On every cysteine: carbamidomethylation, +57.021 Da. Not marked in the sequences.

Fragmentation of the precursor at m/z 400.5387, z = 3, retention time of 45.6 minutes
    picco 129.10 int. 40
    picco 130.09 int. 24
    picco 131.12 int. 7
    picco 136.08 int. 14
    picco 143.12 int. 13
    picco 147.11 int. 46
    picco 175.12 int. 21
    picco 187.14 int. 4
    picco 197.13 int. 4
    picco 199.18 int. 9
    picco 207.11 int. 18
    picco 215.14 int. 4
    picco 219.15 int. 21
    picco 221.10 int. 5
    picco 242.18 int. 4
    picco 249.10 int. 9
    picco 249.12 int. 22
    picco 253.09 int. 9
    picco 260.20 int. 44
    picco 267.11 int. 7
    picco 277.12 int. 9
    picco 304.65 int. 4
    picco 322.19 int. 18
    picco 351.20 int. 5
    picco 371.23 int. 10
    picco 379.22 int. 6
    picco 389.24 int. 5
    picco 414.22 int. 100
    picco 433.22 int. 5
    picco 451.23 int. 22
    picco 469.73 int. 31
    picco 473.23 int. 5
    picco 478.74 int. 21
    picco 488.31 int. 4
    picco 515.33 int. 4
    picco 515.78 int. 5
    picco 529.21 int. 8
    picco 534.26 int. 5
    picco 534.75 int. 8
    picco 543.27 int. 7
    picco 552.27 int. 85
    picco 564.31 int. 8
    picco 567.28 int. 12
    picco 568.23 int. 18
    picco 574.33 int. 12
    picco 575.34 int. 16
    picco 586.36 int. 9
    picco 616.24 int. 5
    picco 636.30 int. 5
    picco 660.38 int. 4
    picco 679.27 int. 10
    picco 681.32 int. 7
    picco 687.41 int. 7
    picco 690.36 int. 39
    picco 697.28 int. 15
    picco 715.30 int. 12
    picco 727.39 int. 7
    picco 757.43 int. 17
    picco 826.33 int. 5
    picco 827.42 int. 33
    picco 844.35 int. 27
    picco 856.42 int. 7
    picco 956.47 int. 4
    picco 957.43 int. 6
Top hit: TNKEYLEFR (prob. 90%)
Mods: none; Precursor error: -3.3 ppm; Explained intensity: 11%; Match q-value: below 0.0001; Stretches of unproven order: T1-K3
Annotation:
    picco 129.10 int. 40 [unassigned]
    picco 130.09 int. 24 [unassigned]
    picco 131.12 int. 7 [unassigned]
    picco 136.08 int. 14 [imm. Y]
    picco 143.12 int. 13 [unassigned]
    picco 147.11 int. 46 [unassigned]
    picco 175.12 int. 21 [y1]
    picco 187.14 int. 4 [unassigned]
    picco 197.13 int. 4 [unassigned]
    picco 199.18 int. 9 [unassigned]
    picco 207.11 int. 18 [unassigned]
    picco 215.14 int. 4 [unassigned]
    picco 219.15 int. 21 [unassigned]
    picco 221.10 int. 5 [unassigned]
    picco 242.18 int. 4 [unassigned]
    picco 249.10 int. 9 [unassigned]
    picco 249.12 int. 22 [unassigned]
    picco 253.09 int. 9 [unassigned]
    picco 260.20 int. 44 [unassigned]
    picco 267.11 int. 7 [unassigned]
    picco 277.12 int. 9 [unassigned]
    picco 304.65 int. 4 [unassigned]
    picco 322.19 int. 18 [y2]
    picco 351.20 int. 5 [unassigned]
    picco 371.23 int. 10 [unassigned]
    picco 379.22 int. 6 [unassigned]
    picco 389.24 int. 5 [unassigned]
    picco 414.22 int. 100 [unassigned]
    picco 433.22 int. 5 [y3-18]
    picco 451.23 int. 22 [y3]
    picco 469.73 int. 31 [unassigned]
    picco 473.23 int. 5 [b4]
    picco 478.74 int. 21 [unassigned]
    picco 488.31 int. 4 [unassigned]
    picco 515.33 int. 4 [unassigned]
    picco 515.78 int. 5 [unassigned]
    picco 529.21 int. 8 [unassigned]
    picco 534.26 int. 5 [unassigned]
    picco 534.75 int. 8 [unassigned]
    picco 543.27 int. 7 [unassigned]
    picco 552.27 int. 85 [unassigned]
    picco 564.31 int. 8 [y4]
    picco 567.28 int. 12 [unassigned]
    picco 568.23 int. 18 [unassigned]
    picco 574.33 int. 12 [unassigned]
    picco 575.34 int. 16 [unassigned]
    picco 586.36 int. 9 [unassigned]
    picco 616.24 int. 5 [unassigned]
    picco 636.30 int. 5 [b5]
    picco 660.38 int. 4 [unassigned]
    picco 679.27 int. 10 [unassigned]
    picco 681.32 int. 7 [unassigned]
    picco 687.41 int. 7 [unassigned]
    picco 690.36 int. 39 [unassigned]
    picco 697.28 int. 15 [unassigned]
    picco 715.30 int. 12 [unassigned]
    picco 727.39 int. 7 [unassigned]
    picco 757.43 int. 17 [unassigned]
    picco 826.33 int. 5 [unassigned]
    picco 827.42 int. 33 [unassigned]
    picco 844.35 int. 27 [unassigned]
    picco 856.42 int. 7 [y6]
    picco 956.47 int. 4 [unassigned]
    picco 957.43 int. 6 [unassigned]
Another precursor seems to contribute: VFEHDSVELK (3+, m/z 401.54): y1 147.11, y2 260.20, y3 389.24, y4 488.31, y5 575.34, y6 690.36, b6 715.30, y7 827.42, y8 956.47

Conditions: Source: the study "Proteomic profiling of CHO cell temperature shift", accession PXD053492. Sample organism: Cricetulus griseus. Experimental condition: strain: CHO-K1 (monoclonal antibody producing); material: cells; medium: SFM-II; treatment: 37 °C (no shift). Digestion was done with trypsin. MS/MS on Orbitrap Eclipse, fragmentation by HCD.